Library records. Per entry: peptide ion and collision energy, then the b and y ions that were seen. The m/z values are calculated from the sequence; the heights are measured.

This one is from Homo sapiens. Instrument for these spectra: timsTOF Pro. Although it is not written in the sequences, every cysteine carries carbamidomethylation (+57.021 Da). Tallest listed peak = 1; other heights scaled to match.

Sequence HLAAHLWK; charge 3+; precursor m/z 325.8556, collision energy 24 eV
> 251.150:0.517 b2
> 322.187:0.864 b3
> 327.690:0.646 y5^2
> 333.192:0.367 y2
> 393.224:1.000 b4
> 446.276:0.544 y3
> 530.283:0.415 b5
> 583.335:0.286 y4
> 654.372:0.190 y5
> 725.409:0.442 y6

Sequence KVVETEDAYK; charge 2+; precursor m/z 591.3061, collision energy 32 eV
> 310.176:1.000 y2
> 381.213:0.654 y3
> 496.240:0.284 y4
> 557.329:0.185 b5
> 625.283:0.407 y5
> 726.330:0.802 y6
> 801.399:0.519 b7
> 855.373:0.481 y7
> 954.441:0.605 y8
> 1035.499:0.333 b9
> 1053.510:0.753 y9

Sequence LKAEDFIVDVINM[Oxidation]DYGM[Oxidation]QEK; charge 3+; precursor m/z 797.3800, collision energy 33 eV
> 516.274:1.000 b9^2
> 557.293:0.677 b5
> 565.808:0.505 b10^2
> 574.223:0.465 y9^2
> 608.271:0.758 y5
> 622.350:0.576 b11^2
> 630.765:0.858 y10^2
> 704.361:0.121 b6
> 771.334:0.111 y6
> 810.403:0.313 b14^2
> 817.445:0.505 b7
> 886.361:0.303 y7
> 916.514:0.303 b8
> 1031.541:0.333 b9
> 1033.396:0.748 y8
> 1130.609:0.101 b10
> 1139.024:0.858 y19^2
> 1147.439:0.515 y9
> 1243.693:0.101 b11
> 1260.524:0.263 y10

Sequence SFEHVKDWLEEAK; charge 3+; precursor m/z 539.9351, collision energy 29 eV
> 347.193:0.347 y3
> 364.690:0.381 b6^2
> 445.716:0.898 y7^2
> 476.235:0.612 y4
> 501.209:0.367 b4
> 509.764:0.538 y8^2
> 559.298:0.286 y9^2
> 571.785:0.442 b9^2
> 589.319:1.000 y5
> 600.278:0.633 b5
> 627.828:0.823 y10^2
> 636.306:0.558 b10^2
> 692.349:0.592 y11^2
> 728.373:0.442 b6
> 775.398:0.469 y6
> 843.400:0.204 b7
> 890.425:0.428 y7
> 1018.520:0.156 y8
> 1029.479:0.279 b8
> 1117.589:0.197 y9

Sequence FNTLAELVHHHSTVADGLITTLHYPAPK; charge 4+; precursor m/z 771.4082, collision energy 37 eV
> 244.166:0.492 y2
> 262.119:0.639 b2
> 315.203:1.000 y3
> 356.692:0.485 y6^2
> 363.166:0.277 b3
> 412.255:0.592 y4
> 463.758:0.877 y8^2
> 476.250:0.415 b4
> 547.287:0.369 b5
> 570.824:0.516 y10^2
> 575.319:0.500 y5
> 627.366:0.516 y11^2
> 650.333:0.331 b11^2
> 676.330:0.092 b6
> 712.378:0.646 y6
> 713.390:0.308 y13^2
> 744.373:0.600 b13^2
> 789.414:0.223 b7
> 793.907:0.639 b14^2
> 798.443:0.423 y15^2
> 825.462:0.277 y7
> 829.426:0.762 b15^2
> 848.967:0.331 y16^2
> 915.450:0.984 b17^2
> 926.509:0.223 y8
> 971.992:0.392 b18^2
> 1027.557:0.569 y9
> 1029.542:0.477 y19^2
> 1098.071:0.469 y20^2
> 1140.641:0.315 y10
> 1162.600:0.115 b10
> 1268.669:0.161 y23^2
> 1425.774:0.269 y13
> 1496.811:0.261 y14

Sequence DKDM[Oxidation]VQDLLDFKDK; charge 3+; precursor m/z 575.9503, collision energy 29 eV
> 326.669:0.822 y5^2
> 383.211:0.822 y6^2
> 424.676:0.301 b7^2
> 506.192:0.891 b4
> 537.303:0.151 y4
> 605.260:0.616 b5
> 652.330:1.000 y5
> 733.319:0.616 b6
> 765.414:0.589 y6
> 848.345:0.164 b7
> 878.498:0.329 y7
> 961.430:0.740 b8
> 993.525:0.891 y8
> 1121.584:0.329 y9

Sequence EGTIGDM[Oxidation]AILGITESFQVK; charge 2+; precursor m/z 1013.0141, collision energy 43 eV
> 246.181:0.486 y2
> 288.119:0.552 b3
> 374.240:0.095 y3
> 458.225:0.448 b5
> 521.308:0.686 y4
> 573.251:1.000 b6
> 608.340:0.771 y5
> 720.287:0.371 b7
> 737.383:0.257 y6
> 791.324:0.486 b8
> 838.430:0.314 y7
> 904.408:0.543 b9
> 951.515:0.200 y8
> 1008.536:0.476 y9
> 1017.492:0.409 b10
> 1074.514:0.514 b11
> 1121.620:0.295 y10
> 1187.598:0.505 b12
> 1234.704:0.362 y11
> 1288.645:0.476 b13
> 1624.825:0.295 y15

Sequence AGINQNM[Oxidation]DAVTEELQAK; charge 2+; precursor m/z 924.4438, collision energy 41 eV
> 459.293:0.824 y4
> 484.251:1.000 b5
> 588.335:0.670 y5
> 598.294:0.565 b6
> 717.378:0.694 y6
> 745.330:0.847 b7
> 818.425:0.894 y7
> 931.394:0.247 b9
> 988.531:1.000 y9
> 1030.462:0.577 b10
> 1103.558:0.271 y10
> 1250.593:0.917 y11
> 1364.636:0.365 y12

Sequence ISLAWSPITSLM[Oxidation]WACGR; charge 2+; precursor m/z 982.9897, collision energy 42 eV
> 232.140:0.340 y2
> 314.207:0.142 b3
> 385.245:0.734 b4
> 392.171:0.364 y3
> 463.208:1.000 y4
> 571.324:0.506 b5
> 649.287:0.364 y5
> 658.356:0.963 b6
> 755.409:0.364 b7
> 796.323:0.642 y6
> 868.493:0.383 b8
> 909.407:0.352 y7
> 969.540:0.068 b9
> 996.439:0.432 y8
> 1097.487:0.167 y9
> 1210.571:0.179 y10
> 1307.624:0.327 y11
> 1316.692:0.327 b12
> 1394.656:0.383 y12
> 1580.735:0.148 y13

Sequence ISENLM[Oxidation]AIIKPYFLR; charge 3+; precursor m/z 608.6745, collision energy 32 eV
> 348.197:0.060 y5^2
> 412.245:0.061 y6^2
> 435.271:0.103 y3
> 444.209:0.114 b4
> 468.787:0.088 y7^2
> 525.329:0.057 y8^2
> 557.293:0.072 b5
> 560.847:0.100 y9^2
> 598.335:0.143 y4
> 634.365:0.179 y10^2
> 690.907:0.155 y11^2
> 695.376:0.111 b12^2
> 695.388:1.000 y5
> 704.328:0.056 b6
> 747.929:0.153 y12^2
> 775.365:0.258 b7
> 812.450:0.125 y13^2
> 823.482:0.398 y6
> 825.452:0.087 b14^2
> 855.966:0.468 y14^2
> 888.450:0.051 b8
> 936.567:0.572 y7
> 1049.651:0.165 y8
> 1120.688:0.103 y9
> 1267.723:0.029 y10

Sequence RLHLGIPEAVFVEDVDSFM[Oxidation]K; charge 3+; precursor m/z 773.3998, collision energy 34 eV
> 289.182:0.273 b5^2
> 294.148:0.107 y2
> 345.724:0.313 b6^2
> 394.250:0.280 b7^2
> 407.251:0.233 b3
> 441.217:0.080 y3
> 458.772:0.337 b8^2
> 493.710:0.200 y8^2
> 494.290:0.793 b9^2
> 520.335:0.037 b4
> 528.249:0.280 y4
> 543.245:0.090 y9^2
> 543.825:0.413 b10^2
> 577.357:0.043 b5
> 616.779:0.213 y10^2
> 617.359:0.267 b11^2
> 643.276:0.157 y5
> 666.313:0.177 y11^2
> 666.893:0.290 b12^2
> 690.441:1.000 b6
> 701.832:0.287 y12^2
> 731.414:0.033 b13^2
> 742.344:0.180 y6
> 766.353:0.167 y13^2
> 788.928:0.243 b14^2
> 814.879:0.397 y14^2
> 857.371:0.373 y7
> 895.975:0.140 b16^2
> 916.536:0.147 b8
> 939.491:0.090 b17^2
> 986.414:0.200 y8
> 987.573:0.283 b9
> 1085.482:0.243 y9
> 1086.543:0.183 b19^2
> 1086.642:0.157 b10
> 1232.550:0.163 y10
> 1233.710:0.110 b11
> 1331.619:0.040 y11

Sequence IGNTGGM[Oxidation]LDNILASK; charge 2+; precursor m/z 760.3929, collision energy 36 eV
> 234.145:0.360 y2
> 285.156:0.341 b3
> 305.182:0.483 y3
> 386.203:0.332 b4
> 418.266:0.938 y4
> 443.225:0.640 b5
> 500.246:0.493 b6
> 531.350:0.407 y5
> 645.393:0.427 y6
> 647.282:0.517 b7
> 760.366:0.228 b8
> 760.420:1.000 y7
> 873.504:0.502 y8
> 875.393:0.479 b9
> 989.436:0.256 b10
> 1020.539:0.303 y9
> 1077.561:0.261 y10
> 1102.520:0.047 b11
> 1134.582:0.171 y11
> 1215.604:0.100 b12
> 1235.630:0.237 y12
> 1286.641:0.232 b13
> 1373.673:0.095 b14
> 1406.694:0.204 y14